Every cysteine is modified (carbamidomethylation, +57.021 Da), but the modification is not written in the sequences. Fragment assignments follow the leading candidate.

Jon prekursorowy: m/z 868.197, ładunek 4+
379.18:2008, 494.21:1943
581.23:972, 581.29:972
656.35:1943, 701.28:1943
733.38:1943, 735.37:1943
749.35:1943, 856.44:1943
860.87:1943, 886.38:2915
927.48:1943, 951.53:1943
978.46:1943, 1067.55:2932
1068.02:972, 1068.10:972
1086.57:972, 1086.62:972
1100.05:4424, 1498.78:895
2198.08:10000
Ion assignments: 379.18 (y3 +GM[Oxidation]R); 494.21 (y4 +D); 2198.08 (y19); 856.44 (b8); 951.53 (b9-H2O)
Proposed peptide: LSQLNVNSIFGVPGDFNLSLLDKIYEVDGM[Oxidation]R [low]
Neutral mass: 3468.759 Da

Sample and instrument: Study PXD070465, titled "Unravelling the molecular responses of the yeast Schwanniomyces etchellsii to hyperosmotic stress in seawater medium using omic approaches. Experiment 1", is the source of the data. Conditions of this sample: organism: Schwanniomyces etchellsii; strain: CECT 11406; material: yeast cells. The digestion used trypsin. Acquired on TripleTOF 6600+.